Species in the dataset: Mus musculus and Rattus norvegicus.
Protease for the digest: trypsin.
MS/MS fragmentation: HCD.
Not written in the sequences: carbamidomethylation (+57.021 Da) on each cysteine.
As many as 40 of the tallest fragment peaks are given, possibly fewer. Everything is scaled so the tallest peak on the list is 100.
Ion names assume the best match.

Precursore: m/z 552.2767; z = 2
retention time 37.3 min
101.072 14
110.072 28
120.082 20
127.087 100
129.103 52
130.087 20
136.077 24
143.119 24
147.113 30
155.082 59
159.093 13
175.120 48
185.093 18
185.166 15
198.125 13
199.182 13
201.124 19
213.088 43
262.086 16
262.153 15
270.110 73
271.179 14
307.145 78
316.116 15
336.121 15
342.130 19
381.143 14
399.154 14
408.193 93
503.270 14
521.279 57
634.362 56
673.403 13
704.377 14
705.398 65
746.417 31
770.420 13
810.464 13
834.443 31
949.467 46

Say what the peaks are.
y1 = 147.113; y2 = 307.145; y3 = 408.193; y4 = 521.279; y5 = 634.362; y6 = 705.398; y7 = 834.443; y8 = 949.467; b2 = 155.082; b3 = 270.110; b4 = 399.154; y1-H2O = 129.103; y1-NH3 = 130.087; y4-H2O = 503.270; b4-H2O = 381.143; a2 = 127.087; internal PD-CO = 185.093; internal PD = 213.088; internal TC = 262.086; internal DEA = 316.116; internal PDE = 342.130

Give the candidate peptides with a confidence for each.
GPDEALLTCK (prob. 0.99)

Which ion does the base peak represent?
The ion a2 accounts for m/z 127.087: the first 2 residues (GP), charge 1+, minus CO.

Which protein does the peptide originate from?
Tetratricopeptide repeat protein 7B (Ttc7b, E9Q6P5, Mus musculus), residues 598 to 607; it is shared, with other genes numbering 1.

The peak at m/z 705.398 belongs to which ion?
m/z 705.398, ion y6, the last 6 residues (ALLTCK), charge 1+.